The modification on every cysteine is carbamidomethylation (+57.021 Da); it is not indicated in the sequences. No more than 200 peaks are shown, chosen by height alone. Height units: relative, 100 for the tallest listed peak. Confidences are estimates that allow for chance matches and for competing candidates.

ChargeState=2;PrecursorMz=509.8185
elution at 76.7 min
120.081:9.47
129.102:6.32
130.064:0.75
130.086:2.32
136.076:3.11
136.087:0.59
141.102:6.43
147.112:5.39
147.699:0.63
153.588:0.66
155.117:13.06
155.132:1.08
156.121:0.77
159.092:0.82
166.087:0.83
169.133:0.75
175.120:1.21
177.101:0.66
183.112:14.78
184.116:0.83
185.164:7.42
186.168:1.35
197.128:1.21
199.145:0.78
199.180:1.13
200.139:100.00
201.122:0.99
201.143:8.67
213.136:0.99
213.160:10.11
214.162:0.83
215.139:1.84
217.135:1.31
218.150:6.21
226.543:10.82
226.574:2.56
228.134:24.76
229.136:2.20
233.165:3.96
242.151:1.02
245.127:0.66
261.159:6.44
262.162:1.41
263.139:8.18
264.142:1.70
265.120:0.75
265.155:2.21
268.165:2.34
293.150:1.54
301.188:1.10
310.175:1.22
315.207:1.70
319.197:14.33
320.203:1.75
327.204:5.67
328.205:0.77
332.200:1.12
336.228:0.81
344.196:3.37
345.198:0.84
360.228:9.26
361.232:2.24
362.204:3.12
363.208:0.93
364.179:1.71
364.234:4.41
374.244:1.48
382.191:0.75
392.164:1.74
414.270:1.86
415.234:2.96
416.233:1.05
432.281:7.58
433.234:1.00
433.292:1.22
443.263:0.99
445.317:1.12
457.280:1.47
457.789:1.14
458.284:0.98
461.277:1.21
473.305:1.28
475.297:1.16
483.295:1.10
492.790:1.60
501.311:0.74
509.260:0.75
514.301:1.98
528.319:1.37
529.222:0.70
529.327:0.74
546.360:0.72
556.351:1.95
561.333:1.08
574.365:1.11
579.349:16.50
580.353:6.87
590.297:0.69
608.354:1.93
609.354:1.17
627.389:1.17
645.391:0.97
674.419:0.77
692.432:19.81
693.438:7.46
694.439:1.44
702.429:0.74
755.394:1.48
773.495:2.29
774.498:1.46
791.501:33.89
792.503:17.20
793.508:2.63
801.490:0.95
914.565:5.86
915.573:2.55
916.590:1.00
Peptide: NIVIFLTAK (confidence 99%)
Chemical formula: C49H83N11O12; Calculated monoisotopic mass: 1017.6223 Da; Precursor mass error: +0.2 ppm; Cleavages seen: 7 of 8; Protein match: Type II secretory pathway, component PulD (Ferpe_1676, H9UDZ1); Taxon: Fervidobacterium pennivorans; Precursor neutral mass: 1017.622 Da; Stretches of unproven order: N1-I2
Annotation:
147.112 → y1 +K
218.150 → y2 +A
319.197 → y3 +T
432.281 → y4 +L
579.349 → y5 +F
692.432 → y6 +I
791.501 → y7 +V
228.134 → b2 +NI
327.204 → b3 +V
801.490 → b7
129.102 → y1-H2O
130.086 → y1-NH3
201.122 → y2-NH3
301.188 → y3-H2O
414.270 → y4-H2O
674.419 → y6-H2O
773.495 → y7-H2O
310.175 → b3-NH3
200.139 → a2
185.164 → int(IV-CO)
197.128 → int(LT-H2O)
213.160 → int(IV)
215.139 → int(LT)
233.165 → int(IF-CO)
261.159 → int(IF)
344.196 → int(FLT-H2O)
360.228 → int(VIF)
362.204 → int(FLT)
374.244 → int(IFL)
120.081 → immonium F
186.168 → int(IV-CO) M+1
201.143 → a2 M+1
214.162 → int(IV) M+1
229.136 → b2 M+1
262.162 → int(IF) M+1
320.203 → y3 M+1
328.205 → b3 M+1
345.198 → int(FLT-H2O) M+1
361.232 → int(VIF) M+1
363.208 → int(FLT) M+1
580.353 → y5 M+1
693.438 → y6 M+1
694.439 → y6 M+2
774.498 → y7-H2O M+1
792.503 → y7 M+1
793.508 → y7 M+2

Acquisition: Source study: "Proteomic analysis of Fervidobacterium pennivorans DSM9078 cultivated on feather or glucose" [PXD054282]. Organism(s): Fervidobacterium pennivorans DSM 9078. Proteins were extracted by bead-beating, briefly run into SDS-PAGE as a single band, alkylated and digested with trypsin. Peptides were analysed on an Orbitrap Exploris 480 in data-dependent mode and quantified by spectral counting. Recorded for this sample: strain: DSM 9078; genome: CP003260. Digestion protease: trypsin. These spectra were measured on Orbitrap Exploris 480.